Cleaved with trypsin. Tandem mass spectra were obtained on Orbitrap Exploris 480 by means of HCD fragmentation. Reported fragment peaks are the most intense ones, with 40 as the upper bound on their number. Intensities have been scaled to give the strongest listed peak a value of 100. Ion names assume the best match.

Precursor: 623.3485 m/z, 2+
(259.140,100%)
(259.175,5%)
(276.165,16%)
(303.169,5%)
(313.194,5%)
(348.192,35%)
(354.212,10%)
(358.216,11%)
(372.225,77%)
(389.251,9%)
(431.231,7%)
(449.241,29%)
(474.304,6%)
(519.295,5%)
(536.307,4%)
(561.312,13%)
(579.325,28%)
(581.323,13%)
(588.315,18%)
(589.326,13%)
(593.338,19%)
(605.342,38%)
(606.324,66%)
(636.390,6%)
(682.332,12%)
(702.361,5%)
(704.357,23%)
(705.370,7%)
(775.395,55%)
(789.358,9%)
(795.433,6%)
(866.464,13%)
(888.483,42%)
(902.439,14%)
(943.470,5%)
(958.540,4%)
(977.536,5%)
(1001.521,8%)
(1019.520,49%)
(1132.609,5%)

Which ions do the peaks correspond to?
y4 at 474.304, y5 at 589.326, y6 at 704.357, y7 at 775.395, y8 at 888.483, y9 at 1019.520, y10 at 1132.609, b3 at 358.216

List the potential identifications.
1) LLMLAN[Deamidated]DVSLR - confident, 99%

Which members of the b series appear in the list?
b3.

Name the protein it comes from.
Fumarylacetoacetate hydrolase (MXAN_6349, Q1CYQ0), residues 164 to 174.

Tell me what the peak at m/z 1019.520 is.
You are looking at y9 at m/z 1019.520, which corresponds to the last 9 residues (MLANDVSLR), charge 1+.